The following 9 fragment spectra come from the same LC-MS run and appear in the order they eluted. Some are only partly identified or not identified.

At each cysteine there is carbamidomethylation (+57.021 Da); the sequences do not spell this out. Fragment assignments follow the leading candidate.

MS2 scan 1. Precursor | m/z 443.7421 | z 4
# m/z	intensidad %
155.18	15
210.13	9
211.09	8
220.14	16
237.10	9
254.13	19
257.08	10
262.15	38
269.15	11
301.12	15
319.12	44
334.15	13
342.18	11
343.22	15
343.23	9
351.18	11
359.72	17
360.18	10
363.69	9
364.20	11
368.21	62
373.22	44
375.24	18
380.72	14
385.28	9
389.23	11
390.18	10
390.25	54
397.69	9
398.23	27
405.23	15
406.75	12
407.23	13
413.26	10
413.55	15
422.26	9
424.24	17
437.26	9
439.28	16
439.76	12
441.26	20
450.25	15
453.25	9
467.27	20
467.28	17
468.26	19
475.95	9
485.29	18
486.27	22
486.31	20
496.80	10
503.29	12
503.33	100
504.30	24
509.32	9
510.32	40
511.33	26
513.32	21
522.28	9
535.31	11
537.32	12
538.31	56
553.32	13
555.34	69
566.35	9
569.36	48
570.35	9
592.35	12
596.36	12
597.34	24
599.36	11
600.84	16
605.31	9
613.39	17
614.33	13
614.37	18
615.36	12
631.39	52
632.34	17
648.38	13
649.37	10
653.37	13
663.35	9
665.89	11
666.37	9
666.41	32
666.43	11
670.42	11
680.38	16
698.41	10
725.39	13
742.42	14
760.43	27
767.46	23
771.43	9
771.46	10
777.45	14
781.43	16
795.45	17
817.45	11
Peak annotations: no assignments
Rank 1: unassigned

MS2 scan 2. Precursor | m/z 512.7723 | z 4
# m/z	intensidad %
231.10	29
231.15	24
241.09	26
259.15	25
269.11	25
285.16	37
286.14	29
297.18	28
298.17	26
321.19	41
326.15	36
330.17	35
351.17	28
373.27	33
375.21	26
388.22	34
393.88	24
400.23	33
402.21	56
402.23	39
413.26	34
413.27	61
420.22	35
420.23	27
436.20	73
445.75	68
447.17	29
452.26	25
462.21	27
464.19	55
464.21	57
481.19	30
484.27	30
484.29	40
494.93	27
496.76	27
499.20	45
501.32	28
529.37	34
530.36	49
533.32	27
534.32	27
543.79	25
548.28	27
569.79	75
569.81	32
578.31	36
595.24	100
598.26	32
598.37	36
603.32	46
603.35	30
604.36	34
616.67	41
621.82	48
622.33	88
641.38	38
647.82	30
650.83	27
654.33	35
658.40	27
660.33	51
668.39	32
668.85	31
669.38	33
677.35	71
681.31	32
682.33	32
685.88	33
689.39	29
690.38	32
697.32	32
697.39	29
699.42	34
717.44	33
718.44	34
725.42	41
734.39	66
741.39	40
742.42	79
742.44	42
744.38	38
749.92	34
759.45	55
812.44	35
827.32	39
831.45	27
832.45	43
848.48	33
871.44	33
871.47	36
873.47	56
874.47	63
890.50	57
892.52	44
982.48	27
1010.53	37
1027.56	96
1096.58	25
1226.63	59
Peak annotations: 529.37 -> y4; 658.40 -> y5 +E; 759.45 -> y6 +T; 890.50 -> y7 +M; 445.75 -> y7²⁺; 1027.56 -> y8 +H; 578.31 -> y9²⁺ +Q; 621.82 -> y10²⁺ +S; 413.26 -> y3-NH3; 641.38 -> y5-NH3; 321.19 -> y5-NH3²⁺; 742.42 -> y6-NH3; 873.47 -> y7-NH3; 1010.53 -> y8-NH3; 569.79 -> y9-NH3²⁺; 677.35 -> y11-NH3²⁺; 741.39 -> y12-NH3²⁺; 330.17 -> internal TEV; 420.23 -> internal YKQ; 484.29 -> internal EVVR; 499.20 -> internal HMTE
Rank 1: AMAIYKQSQHMTEVVRR
How sure: 90%
Calculated monoisotopic mass: 2047.0455 Da | Taxon: Homo sapiens

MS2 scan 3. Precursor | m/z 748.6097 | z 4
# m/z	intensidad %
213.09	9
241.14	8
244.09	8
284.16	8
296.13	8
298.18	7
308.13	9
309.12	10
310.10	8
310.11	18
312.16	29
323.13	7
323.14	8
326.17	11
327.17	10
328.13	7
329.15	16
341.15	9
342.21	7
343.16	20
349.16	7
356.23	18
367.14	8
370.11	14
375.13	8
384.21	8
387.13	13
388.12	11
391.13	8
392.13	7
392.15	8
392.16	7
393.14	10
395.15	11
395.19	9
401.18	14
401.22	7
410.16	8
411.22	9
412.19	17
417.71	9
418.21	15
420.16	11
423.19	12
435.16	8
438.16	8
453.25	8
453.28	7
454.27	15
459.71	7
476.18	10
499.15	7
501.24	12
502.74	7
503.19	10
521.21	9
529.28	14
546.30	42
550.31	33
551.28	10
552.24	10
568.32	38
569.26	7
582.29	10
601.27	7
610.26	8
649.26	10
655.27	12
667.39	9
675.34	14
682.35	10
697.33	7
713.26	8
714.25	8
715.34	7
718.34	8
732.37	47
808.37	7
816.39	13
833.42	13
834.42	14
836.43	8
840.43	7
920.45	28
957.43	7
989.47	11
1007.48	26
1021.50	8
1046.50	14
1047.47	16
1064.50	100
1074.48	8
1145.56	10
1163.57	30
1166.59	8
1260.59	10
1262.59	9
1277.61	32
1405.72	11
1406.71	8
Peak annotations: 418.21 -> y3 +NER; 546.30 -> y4 +K; 675.34 -> y5 +E; 732.37 -> y6 +G; 833.42 -> y7 +T; 920.45 -> y8 +S; 1007.48 -> y9 +S; 1064.50 -> y10 +G; 1163.57 -> y11 +V; 582.29 -> y11²⁺; 1277.61 -> y12 +N; 1405.72 -> y13 +K; 343.16 -> b3 +NVE; 401.18 -> y3-NH3; 529.28 -> y4-NH3; 715.34 -> y6-NH3; 816.39 -> y7-NH3; 989.47 -> y9-H2O; 1046.50 -> y10-H2O; 1047.47 -> y10-NH3; 1145.56 -> y11-H2O; 1260.59 -> y12-NH3; 412.19 -> b4-H2O; 323.14 -> internal ENP-H2O; 326.17 -> internal PDL; 329.15 -> internal AEQ; 341.15 -> internal ENP; 342.21 -> internal KNV; 356.23 -> internal LKN; 391.13 -> internal M[+15.9949]EN; 454.27 -> internal PDLK; 476.18 -> internal AEQM[+15.9949]; 568.32 -> internal PDLKN
Rank 1: NVESIAEQM[+15.9949]ENPDLKNVGSSTGEKNER
How sure: 90%
Calculated monoisotopic mass: 2990.3887 Da | Taxon: Homo sapiens

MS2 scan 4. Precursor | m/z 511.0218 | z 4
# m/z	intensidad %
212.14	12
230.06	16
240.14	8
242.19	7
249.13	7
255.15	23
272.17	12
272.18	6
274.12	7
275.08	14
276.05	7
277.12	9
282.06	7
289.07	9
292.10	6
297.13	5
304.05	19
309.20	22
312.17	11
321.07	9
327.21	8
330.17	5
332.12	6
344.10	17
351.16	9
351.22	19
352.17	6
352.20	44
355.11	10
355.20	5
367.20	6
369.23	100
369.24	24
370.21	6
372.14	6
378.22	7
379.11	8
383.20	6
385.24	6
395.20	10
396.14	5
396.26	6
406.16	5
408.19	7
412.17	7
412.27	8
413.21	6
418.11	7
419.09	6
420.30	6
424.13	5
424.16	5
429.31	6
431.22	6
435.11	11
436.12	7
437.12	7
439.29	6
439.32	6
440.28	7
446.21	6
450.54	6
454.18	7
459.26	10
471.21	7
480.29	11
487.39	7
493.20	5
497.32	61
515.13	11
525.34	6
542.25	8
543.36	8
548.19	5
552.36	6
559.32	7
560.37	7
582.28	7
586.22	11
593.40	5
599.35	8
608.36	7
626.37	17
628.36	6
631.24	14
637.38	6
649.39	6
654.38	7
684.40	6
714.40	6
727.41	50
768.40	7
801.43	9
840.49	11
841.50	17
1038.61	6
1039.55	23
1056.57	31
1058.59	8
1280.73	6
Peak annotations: 272.17 -> y2 +PR; 369.23 -> y3 +P; 497.32 -> y4 +K; 626.37 -> y5 +E; 727.41 -> y6 +T; 840.49 -> y7 +I; 1056.57 -> y9 +SE; 649.39 -> y11²⁺ +KL; 274.12 -> b2 +LC; 255.15 -> y2-NH3; 351.22 -> y3-H2O; 352.20 -> y3-NH3; 480.29 -> y4-NH3; 608.36 -> y5-H2O; 1039.55 -> y9-NH3; 1280.73 -> y11-NH3; 406.16 -> a3; 330.17 -> internal LSE; 372.14 -> internal CNP; 431.22 -> internal SEIT; 435.11 -> internal CCN; 525.34 -> internal PVKLS
Rank 1: LCCNPVKLSEITEKPPR
How sure: 99%
Calculated monoisotopic mass: 2040.0496 Da | Taxon: Homo sapiens

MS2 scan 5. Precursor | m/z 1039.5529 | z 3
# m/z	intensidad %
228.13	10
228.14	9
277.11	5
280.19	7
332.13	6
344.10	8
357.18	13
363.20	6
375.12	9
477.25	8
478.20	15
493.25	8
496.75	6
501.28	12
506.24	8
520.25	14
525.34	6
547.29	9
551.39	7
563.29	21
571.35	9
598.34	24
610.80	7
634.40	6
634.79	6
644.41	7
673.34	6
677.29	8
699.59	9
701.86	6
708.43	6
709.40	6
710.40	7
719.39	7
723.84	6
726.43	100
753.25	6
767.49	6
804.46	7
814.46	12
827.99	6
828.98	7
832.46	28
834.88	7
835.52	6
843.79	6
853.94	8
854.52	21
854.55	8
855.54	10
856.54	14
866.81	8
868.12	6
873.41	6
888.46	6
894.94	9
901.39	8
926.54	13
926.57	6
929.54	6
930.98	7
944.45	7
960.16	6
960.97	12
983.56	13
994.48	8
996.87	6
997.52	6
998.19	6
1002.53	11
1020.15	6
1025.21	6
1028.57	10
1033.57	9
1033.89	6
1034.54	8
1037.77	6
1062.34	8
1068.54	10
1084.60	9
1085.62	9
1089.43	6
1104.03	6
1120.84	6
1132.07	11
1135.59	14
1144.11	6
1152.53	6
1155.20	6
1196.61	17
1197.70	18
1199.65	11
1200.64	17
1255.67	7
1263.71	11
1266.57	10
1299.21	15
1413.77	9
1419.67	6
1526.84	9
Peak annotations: 726.43 -> y6; 854.52 -> y7 +K; 983.56 -> y8 +E; 1084.60 -> y9 +T; 1197.70 -> y10 +I; 1413.77 -> y12 +SE; 1526.84 -> y13 +L; 827.99 -> y14²⁺ +K; 1199.65 -> y20²⁺; 1263.71 -> y21²⁺ +K; 1299.21 -> y22²⁺ +A; 228.13 -> b3 +LGG; 357.18 -> b4 +E; 520.25 -> b5 +Y; 719.39 -> b7 +AK; 832.46 -> b8 +L; 496.75 -> b9²⁺ +C; 1152.53 -> b10 +C; 1266.57 -> b11 +N; 1132.07 -> b20²⁺; 708.43 -> y6-H2O; 709.40 -> y6-NH3; 814.46 -> b8-H2O; 1033.57 -> parent-H2O³⁺; 1033.89 -> parent-NH3³⁺; 363.20 -> internal YAK
Rank 1: LGGEYAKLCCNPVKLSEITEKPPRTQK
How sure: 99%
Calculated monoisotopic mass: 3115.6158 Da | Taxon: Homo sapiens

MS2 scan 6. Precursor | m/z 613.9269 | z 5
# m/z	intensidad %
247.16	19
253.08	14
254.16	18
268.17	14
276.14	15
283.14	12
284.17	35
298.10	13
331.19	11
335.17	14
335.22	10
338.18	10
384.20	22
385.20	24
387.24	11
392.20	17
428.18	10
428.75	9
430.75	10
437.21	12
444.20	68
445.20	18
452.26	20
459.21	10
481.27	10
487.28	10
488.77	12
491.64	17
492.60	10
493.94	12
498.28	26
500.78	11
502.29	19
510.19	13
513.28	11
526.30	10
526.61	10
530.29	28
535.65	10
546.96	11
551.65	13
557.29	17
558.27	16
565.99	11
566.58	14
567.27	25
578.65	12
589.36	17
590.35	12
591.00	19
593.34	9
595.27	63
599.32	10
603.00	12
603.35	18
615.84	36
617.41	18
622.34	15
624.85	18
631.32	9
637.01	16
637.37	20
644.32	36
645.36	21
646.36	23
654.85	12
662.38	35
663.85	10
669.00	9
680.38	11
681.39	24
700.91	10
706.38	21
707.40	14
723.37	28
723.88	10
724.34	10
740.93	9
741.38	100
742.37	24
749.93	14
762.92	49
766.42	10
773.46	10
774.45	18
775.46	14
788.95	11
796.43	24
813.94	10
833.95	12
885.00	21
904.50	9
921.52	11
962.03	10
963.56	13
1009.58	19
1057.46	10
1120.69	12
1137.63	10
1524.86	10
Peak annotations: 284.17 -> y2 +HK; 444.20 -> y3 +C; 557.29 -> y4 +L; 644.32 -> y5 +S; 741.38 -> y6 +P; 535.65 -> b13³⁺; 622.34 -> b15³⁺ +YP; 723.37 -> y6-H2O; 724.34 -> y6-NH3
Rank 1: KDPRPFFKFAKEIYPGQFQPSLCHK
How sure: 90%
Calculated monoisotopic mass: 3064.5746 Da | Taxon: Homo sapiens

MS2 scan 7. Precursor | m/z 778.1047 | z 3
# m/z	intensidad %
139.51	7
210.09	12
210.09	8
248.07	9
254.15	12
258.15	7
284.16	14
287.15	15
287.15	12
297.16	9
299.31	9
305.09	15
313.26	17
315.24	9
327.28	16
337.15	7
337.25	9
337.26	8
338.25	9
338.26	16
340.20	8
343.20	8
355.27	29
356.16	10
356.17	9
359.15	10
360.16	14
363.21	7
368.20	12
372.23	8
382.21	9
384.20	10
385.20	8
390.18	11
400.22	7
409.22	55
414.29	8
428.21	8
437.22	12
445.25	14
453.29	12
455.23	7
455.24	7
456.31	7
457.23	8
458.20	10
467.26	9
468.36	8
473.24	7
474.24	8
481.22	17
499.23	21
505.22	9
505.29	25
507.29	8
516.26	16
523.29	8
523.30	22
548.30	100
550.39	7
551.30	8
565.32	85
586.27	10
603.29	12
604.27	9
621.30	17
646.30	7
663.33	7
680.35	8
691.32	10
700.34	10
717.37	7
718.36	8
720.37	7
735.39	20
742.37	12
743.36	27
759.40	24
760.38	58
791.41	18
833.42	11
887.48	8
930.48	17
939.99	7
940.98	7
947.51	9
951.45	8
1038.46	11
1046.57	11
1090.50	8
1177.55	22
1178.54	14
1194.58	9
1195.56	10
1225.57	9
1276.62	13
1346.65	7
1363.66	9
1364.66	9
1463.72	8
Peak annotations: 565.32 -> y4; 680.35 -> y5 +D; 947.51 -> y8 +GIP; 1194.58 -> y10 +SC; 939.99 -> y18²⁺; 355.27 -> b3 +KII; 548.30 -> y4-NH3; 663.33 -> y5-NH3; 759.40 -> y6-H2O; 760.38 -> y6-NH3; 930.48 -> y8-NH3; 1090.50 -> y9-NH3; 1177.55 -> y10-NH3; 1276.62 -> y11-NH3; 1363.66 -> y12-NH3; 337.26 -> b3-H2O; 338.25 -> b3-NH3; 327.28 -> a3; 305.09 -> internal SCG; 343.20 -> internal LTGA; 360.16 -> internal PDF; 516.26 -> internal PDFR; 603.29 -> internal PDFRS; 1364.66 -> y12-NH3+i
Rank 1: KIIVLTGAGVSVSCGIPDFRSR
How sure: 90%
Calculated monoisotopic mass: 2331.2733 Da | Taxon: Homo sapiens

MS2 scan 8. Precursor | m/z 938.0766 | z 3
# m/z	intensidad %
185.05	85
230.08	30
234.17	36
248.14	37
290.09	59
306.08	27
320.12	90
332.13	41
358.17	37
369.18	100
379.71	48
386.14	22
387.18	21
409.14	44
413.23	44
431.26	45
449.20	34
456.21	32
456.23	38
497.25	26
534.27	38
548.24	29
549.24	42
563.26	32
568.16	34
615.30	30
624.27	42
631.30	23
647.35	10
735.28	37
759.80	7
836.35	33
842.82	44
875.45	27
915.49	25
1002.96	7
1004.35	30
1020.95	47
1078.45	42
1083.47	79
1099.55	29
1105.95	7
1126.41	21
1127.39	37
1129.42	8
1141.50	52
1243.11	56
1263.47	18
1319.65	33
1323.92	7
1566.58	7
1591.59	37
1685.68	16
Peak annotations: 548.24 -> y4; 1126.41 -> y9; 1263.47 -> y10 +H; 230.08 -> b2 +DN
Rank 1: DNLLFGDEIITNGFHSCESDEEDR
How sure: 60%
Runners-up: other (prob. 40%)

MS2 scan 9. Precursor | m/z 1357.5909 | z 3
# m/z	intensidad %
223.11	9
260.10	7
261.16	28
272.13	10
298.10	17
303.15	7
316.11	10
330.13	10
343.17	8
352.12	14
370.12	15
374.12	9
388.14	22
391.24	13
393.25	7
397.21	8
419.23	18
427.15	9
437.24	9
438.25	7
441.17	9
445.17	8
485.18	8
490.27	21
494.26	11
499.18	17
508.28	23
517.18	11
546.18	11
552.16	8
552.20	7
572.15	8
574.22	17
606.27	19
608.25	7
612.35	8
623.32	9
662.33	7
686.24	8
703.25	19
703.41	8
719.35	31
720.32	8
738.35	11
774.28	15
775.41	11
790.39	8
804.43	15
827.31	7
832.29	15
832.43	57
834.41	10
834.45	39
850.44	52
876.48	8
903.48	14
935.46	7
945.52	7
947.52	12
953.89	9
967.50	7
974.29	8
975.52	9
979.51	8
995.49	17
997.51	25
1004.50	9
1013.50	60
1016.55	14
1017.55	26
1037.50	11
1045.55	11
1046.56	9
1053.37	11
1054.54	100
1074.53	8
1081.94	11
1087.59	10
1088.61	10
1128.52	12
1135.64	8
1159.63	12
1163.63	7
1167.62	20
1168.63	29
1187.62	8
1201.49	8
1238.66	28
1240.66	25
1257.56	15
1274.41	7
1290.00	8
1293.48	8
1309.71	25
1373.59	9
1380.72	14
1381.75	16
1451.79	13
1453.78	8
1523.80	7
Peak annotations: 388.14 -> b3 +EEE; 517.18 -> b4 +E; 774.28 -> b7 +EAG; 272.13 -> y2-H2O; 370.12 -> b3-H2O; 499.18 -> b4-H2O
Rank 1: EEEEEAGEEAEGEEEEDDSFLLLQQSVTLGSSGEVDR
How sure: 60%
Runners-up: other (prob. 40%)

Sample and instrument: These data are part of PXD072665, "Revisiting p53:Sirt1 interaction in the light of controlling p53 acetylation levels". Sample from Homo sapiens. Recorded for this sample: material: recombinant Sirt1; treatment: DSBU cross-linking; extract: AspN and trypsin digest. Cleavage enzyme: trypsin.